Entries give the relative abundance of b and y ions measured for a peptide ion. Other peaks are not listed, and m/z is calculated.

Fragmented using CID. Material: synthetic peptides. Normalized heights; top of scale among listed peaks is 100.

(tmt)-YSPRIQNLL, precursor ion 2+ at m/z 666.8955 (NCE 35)
245.186 5 y2
359.229 3 y3
367.213 2 b4++
393.234 11 b1
470.782 4 y8++
480.266 7 b2
487.785 29 b6++
544.806 100 b7++
577.318 5 b3
600.372 70 y5
601.348 86 b8++
733.419 3 b4
756.473 1 y6
846.503 1 b5
974.562 6 b6
1088.605 6 b7
1201.689 1 b8

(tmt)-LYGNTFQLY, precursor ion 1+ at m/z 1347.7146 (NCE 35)
506.318 8 b2
563.339 3 b3
677.382 11 b4
778.430 14 b5
925.498 25 b6
1005.468 4 y8
1053.557 93 b7
1166.641 100 b8

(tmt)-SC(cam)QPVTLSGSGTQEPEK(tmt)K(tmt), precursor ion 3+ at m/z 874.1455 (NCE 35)
317.202 4 b1
367.270 11 y2++
376.276 12 y1
431.792 1 y3++
477.233 13 b2
480.318 93 y4++
544.839 11 y5++
605.291 53 b3
608.869 9 y6++
659.393 10 y7++
687.903 17 y8++
702.344 7 b4
731.419 12 y9++
733.534 12 y2
759.930 25 y10++
801.413 41 b5
803.446 43 y11++
859.988 22 y12++
862.576 21 y3
902.460 27 b6
910.512 22 y13++
959.629 100 y4
1008.573 63 y15++
1015.544 22 b7
1072.602 5 y16++
1088.672 19 y5
1102.576 18 b8
1123.080 20 b17++
1152.617 12 y17++
1159.598 8 b9
1216.730 9 y6
1246.630 8 b10
1303.651 4 b11
1317.778 3 y7
1374.799 6 y8
1404.699 5 b12
1461.831 3 y9
1518.853 4 y10
1532.758 3 b13
1605.885 6 y11
1661.800 13 b14
1718.969 1 y12
1820.017 2 y13
1887.896 3 b16

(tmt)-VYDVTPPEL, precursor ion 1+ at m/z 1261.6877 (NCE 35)
455.250 7 y4
492.302 5 b2
607.329 54 b3
706.397 34 b4
807.445 100 b5
904.498 3 b6
933.456 1 y8
1130.593 16 b8

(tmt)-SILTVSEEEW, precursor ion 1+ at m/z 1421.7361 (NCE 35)
430.286 4 b2
543.370 14 b3
644.418 23 b4
743.486 32 b5
830.518 16 b6
959.561 22 b7
1088.604 51 b8
1217.646 100 b9

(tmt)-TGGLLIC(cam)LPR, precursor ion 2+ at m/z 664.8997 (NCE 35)
272.172 18 y2
331.218 19 b1
385.256 11 y3
388.239 7 b2
445.261 20 b3
545.286 31 y4
558.345 66 b4
658.370 20 y5
671.429 74 b5
771.455 37 y6
784.513 80 b6
884.539 15 y7
941.560 27 y8
944.544 77 b7
998.582 100 y9
1057.628 66 b8
1154.681 8 b9